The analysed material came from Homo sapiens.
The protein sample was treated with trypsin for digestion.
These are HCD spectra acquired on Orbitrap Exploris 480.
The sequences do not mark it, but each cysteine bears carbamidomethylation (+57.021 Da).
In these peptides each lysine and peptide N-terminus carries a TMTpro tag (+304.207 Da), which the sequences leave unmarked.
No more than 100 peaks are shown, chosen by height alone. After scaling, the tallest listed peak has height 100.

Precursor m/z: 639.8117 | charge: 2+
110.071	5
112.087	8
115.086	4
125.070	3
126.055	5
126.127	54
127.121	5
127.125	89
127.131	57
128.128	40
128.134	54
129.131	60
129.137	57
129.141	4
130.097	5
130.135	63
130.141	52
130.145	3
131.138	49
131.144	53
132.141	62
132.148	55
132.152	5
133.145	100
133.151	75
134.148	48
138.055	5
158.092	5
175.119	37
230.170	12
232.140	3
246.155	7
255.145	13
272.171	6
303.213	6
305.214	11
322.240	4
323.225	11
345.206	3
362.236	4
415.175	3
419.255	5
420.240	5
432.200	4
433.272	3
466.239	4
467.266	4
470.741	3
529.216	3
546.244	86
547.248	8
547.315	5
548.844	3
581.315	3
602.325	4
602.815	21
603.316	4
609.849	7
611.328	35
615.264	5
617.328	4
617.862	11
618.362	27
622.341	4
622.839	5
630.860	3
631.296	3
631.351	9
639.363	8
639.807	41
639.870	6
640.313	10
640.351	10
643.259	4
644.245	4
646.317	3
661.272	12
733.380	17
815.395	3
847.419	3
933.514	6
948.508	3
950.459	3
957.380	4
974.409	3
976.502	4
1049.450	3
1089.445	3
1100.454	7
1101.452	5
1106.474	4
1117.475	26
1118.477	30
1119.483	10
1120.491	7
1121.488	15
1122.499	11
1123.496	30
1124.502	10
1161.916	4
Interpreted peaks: 175.119 = y1 | 272.171 = y2 | 432.200 = y3 | 546.244 = y4 | 661.272 = y5 | 419.255 = b1 | 547.315 = b2 | 733.380 = b4 | 847.419 = b5 | 158.092 = y1-NH3 | 255.145 = y2-NH3 | 415.175 = y3-NH3 | 529.216 = y4-NH3 | 643.259 = y5-H2O | 644.245 = y5-NH3 | 631.296 = parent-NH3^2+ | 639.807 = parent^2+ | 112.087 = imm. R-NH3 | 305.214 = intact tag | 126.127 = tag reporter | 127.121 = tag reporter | 127.125 = tag reporter | 127.131 = tag reporter | 128.128 = tag reporter | 128.134 = tag reporter | 129.131 = tag reporter | 129.137 = tag reporter | 129.141 = tag reporter | 130.135 = tag reporter | 130.141 = tag reporter | 130.145 = tag reporter | 131.138 = tag reporter | 131.144 = tag reporter | 132.141 = tag reporter | 132.148 = tag reporter | 132.152 = tag reporter | 133.145 = tag reporter | 133.151 = tag reporter | 134.148 = tag reporter | 547.248 = y4 iso1 | 640.313 = parent^2+ iso1
Likeliest peptide: NQADNCPR
Probability correct: 99%
Runners-up: none close
PTMs: only the fixed ones; Chemical formula: C44[13C]7H84N16[15N]2O18S; Precursor mass error: -1.5 ppm; Explained intensity: 74%; Bond coverage: 7 of 7; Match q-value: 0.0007; Source protein: Cartilage oligomeric matrix protein (COMP, P49747); Protein's organism: Homo sapiens; Measured neutral mass: 1277.609 Da; Order not fixed by the main ion series: none